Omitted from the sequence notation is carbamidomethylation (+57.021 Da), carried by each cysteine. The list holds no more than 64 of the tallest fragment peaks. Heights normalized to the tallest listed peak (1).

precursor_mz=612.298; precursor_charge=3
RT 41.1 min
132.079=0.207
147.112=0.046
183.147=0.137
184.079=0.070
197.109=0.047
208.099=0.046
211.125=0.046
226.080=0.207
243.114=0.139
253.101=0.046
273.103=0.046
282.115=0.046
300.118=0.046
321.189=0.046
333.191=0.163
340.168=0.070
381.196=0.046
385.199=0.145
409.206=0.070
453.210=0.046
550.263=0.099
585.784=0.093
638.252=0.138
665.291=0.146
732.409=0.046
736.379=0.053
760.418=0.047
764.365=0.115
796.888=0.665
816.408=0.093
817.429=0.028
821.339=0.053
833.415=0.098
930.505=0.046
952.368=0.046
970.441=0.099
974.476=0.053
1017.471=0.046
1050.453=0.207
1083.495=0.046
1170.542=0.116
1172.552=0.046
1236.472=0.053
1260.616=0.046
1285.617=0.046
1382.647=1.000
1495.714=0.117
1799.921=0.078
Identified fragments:
147.112 y1
333.191 y2
970.441 y8
1170.542 y10
585.784 y10^2
1382.647 y12
1495.714 y13
796.888 y14^2
226.080 b2-NH3
550.263 b10-H2O^2
300.118 internal-PDS
453.210 internal-DSIH
665.291 internal-PDSIHD
Possible sequences:
* NQPLPDSIHDVGNDWK: probable
PTMs: none | Calculated monoisotopic mass: 1833.8646 Da | Measured neutral mass: 1833.872 Da

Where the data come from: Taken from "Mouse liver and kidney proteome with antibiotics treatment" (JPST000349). The material is from Mus musculus. Conditions of this sample: material: kidney. Digest: trypsin. Instrument: TripleTOF 5600.